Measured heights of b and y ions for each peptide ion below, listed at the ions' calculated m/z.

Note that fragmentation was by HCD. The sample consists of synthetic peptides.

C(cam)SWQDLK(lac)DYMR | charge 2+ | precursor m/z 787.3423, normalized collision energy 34
(175.1190 2915) y1
(306.1594 1011) y2
(469.2228 4204) y3
(584.2497 2988) y4
(784.3658 4272) y5
(897.4499 5908) y6
(1012.4768 10000) y7
(1140.5354 6890) y8
(1326.6147 3862) y9
(1413.6467 1114) y10

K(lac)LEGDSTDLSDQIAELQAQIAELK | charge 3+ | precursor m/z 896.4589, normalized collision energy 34
(147.1128 2888) y1
(260.1969 3635) y2
(314.2074 4924) b2
(389.2395 1689) y3
(443.2500 1472) b3
(460.2766 3533) y4
(516.2482 2460) b9++
(559.7642 1111) b10++
(573.3607 2920) y5
(615.2985 2465) b5
(701.4192 1407) y6
(702.3304 1372) b6
(772.4564 7031) y7
(900.5149 4756) y8
(918.4051 8018) b8
(1013.5990 4023) y9
(1031.4891 2024) b9
(1142.6416 3760) y10
(1213.6787 10000) y11
(1233.5481 1589) b11
(1326.7627 1245) y12
(1361.6067 3081) b12

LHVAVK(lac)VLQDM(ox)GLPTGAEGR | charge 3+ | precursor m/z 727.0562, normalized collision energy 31
(175.1190 1063) y1
(181.0951 20) y3++
(232.1404 524) y2
(251.1503 864) b2
(344.1747 1381) y7++
(350.2187 694) b3
(360.7238 531) b6++
(400.7167 35) y8++
(410.2580 582) b7++
(421.2558 398) b4
(429.2274 92) y9++
(432.2201 296) y4
(466.8000 46) b8++
(489.2416 875) y5
(520.3242 457) b5
(530.8293 150) b9++
(560.2586 39) y11++
(588.3428 371) b10++
(590.2892 808) y6
(624.2879 134) y12++
(661.8605 286) b11++
(680.8299 98) y13++
(687.3420 10000) y7
(690.3712 223) b12++
(720.4403 1249) b6
(730.3641 90) y14++
(746.9133 39) b13++
(800.4261 257) y8
(819.5087 1732) b7
(857.4476 973) y9
(874.4742 32) b16++
(915.4749 24) y17++
(932.5928 694) b8
(974.5140 443) b18++
(1004.4830 324) y10
(1033.5386 112) y19++
(1060.6514 370) b9
(1119.5099 344) y11
(1175.6783 220) b10
(1247.5685 142) y12
(1360.6526 82) y13
(1379.7351 281) b12
(1492.8192 77) b13
(1589.8719 47) b14

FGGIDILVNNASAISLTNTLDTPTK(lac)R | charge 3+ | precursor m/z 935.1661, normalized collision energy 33
(175.1190 2253) y1
(205.0972 667) b2
(262.1186 2239) b3
(287.1714 228) y4++
(375.2027 1327) b4
(375.2350 534) y2
(490.2296 2893) b5
(559.2960 270) y9++
(573.3355 7212) y4
(603.3137 2527) b6
(674.3832 10000) y5
(716.3978 1697) b7
(789.4101 7817) y6
(815.4662 1326) b8
(902.4942 4595) y7
(929.5091 496) b9
(1003.5419 3477) y8
(1043.5520 547) b10
(1114.5891 814) b11
(1117.5848 4941) y9
(1201.6212 1993) b12
(1218.6324 5186) y10
(1272.6583 966) b13
(1331.7166 1135) y11
(1385.7423 255) b14
(1418.7485 2708) y12
(1531.8326 647) y13
(1585.8584 396) b16
(1602.8698 405) y14
(1689.9017 282) y15

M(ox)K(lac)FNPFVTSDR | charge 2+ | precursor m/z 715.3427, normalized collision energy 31
(175.1190 4004) y1
(290.1459 336) y2
(348.1588 5063) b2
(377.1779 829) y3
(411.2112 605) y7++
(427.1993 809) b6++
(478.2256 4460) y4
(495.2272 2759) b3
(577.2940 1885) y5
(609.2701 1453) b4
(641.8250 462) y10++
(724.3624 862) y6
(821.4152 10000) y7
(853.3913 291) b6
(935.4581 5576) y8
(952.4597 82) b7
(1082.5265 4624) y9
(1282.6426 72) y10

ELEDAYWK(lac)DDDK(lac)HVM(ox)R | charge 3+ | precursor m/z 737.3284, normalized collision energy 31
(175.1190 10000) y1
(243.1339 8071) b2
(279.6445 583) y4++
(322.1544 2808) y2
(379.7025 488) y5++
(421.2228 3022) y3
(437.2160 434) y6++
(487.2035 208) b4
(494.7295 907) y7++
(552.2429 3333) y8++
(558.2817 1605) y4
(652.3010 3982) y9++
(745.3406 1324) y10++
(758.3978 2068) y5
(826.8723 2146) y11++
(862.3909 486) y12++
(873.4247 749) y6
(907.3832 333) b7
(919.9044 491) y13++
(984.4257 366) y14++
(988.4517 610) y7
(1103.4786 2382) y8
(1303.5947 951) y9
(1489.6740 539) y10
(1652.7373 89) y11

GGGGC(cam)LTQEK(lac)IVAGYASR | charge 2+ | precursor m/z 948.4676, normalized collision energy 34
(115.0502 358) b2
(172.0717 362) b3
(175.1190 3550) y1
(229.0931 978) b4
(262.1510 2410) y2
(333.1881 2898) y3
(389.1238 316) b5
(496.2514 1083) y4
(502.2079 392) b6
(553.2729 5708) y5
(624.3100 9727) y6
(723.3784 10000) y7
(731.3141 253) b8
(836.4625 6528) y8
(1036.5786 7393) y9
(1165.6212 7852) y10
(1293.6797 6929) y11
(1394.7274 9663) y12
(1507.8115 2266) y13
(1724.8636 304) y15